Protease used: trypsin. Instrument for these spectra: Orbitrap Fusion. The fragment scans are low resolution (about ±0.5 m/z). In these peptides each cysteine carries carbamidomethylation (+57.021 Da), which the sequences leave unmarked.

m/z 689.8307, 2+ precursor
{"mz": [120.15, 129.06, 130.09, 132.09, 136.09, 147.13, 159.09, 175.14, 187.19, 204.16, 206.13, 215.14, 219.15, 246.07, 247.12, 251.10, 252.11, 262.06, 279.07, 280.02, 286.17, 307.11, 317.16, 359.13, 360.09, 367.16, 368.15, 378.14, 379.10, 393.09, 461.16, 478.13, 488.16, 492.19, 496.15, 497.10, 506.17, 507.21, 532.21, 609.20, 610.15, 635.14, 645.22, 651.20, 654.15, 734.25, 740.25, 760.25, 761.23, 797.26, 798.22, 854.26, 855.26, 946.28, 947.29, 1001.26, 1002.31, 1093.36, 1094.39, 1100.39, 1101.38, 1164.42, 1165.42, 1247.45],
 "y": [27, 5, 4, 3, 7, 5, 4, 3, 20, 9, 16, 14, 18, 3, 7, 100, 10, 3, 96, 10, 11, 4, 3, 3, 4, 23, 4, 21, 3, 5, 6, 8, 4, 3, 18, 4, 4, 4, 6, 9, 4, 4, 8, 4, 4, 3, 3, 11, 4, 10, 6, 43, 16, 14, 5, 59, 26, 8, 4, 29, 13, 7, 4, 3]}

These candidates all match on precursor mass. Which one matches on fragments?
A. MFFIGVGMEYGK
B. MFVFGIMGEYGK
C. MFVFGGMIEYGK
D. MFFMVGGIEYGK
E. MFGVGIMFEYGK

Answer: C, MFVFGGMIEYGK. Ion matches (b and y): 7 for A, 11 for B, 13 for C, 8 for D and 8 for E.

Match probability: 99%
Peak assignments: {"y1": 147.13, "y2": 204.16, "y3": 367.16, "y4": 496.15, "y5": 609.20, "y6": 740.25, "y7": 797.26, "y8": 854.26, "y9": 1001.26, "y10": 1100.39, "y11": 1247.45, "b2": 279.07, "b3": 378.14, "y1-H2O": 129.06, "y4-H2O": 478.13, "b3-H2O": 360.09, "b4-H2O": 507.21, "a2": 251.10, "Imm-F": 120.15, "Imm-Y": 136.09, "y3 isotope": 368.15, "b3 isotope": 379.10, "y5 isotope": 610.15, "y7 isotope": 798.22, "y8 isotope": 855.26, "y9 isotope": 1002.31, "y10 isotope": 1101.38}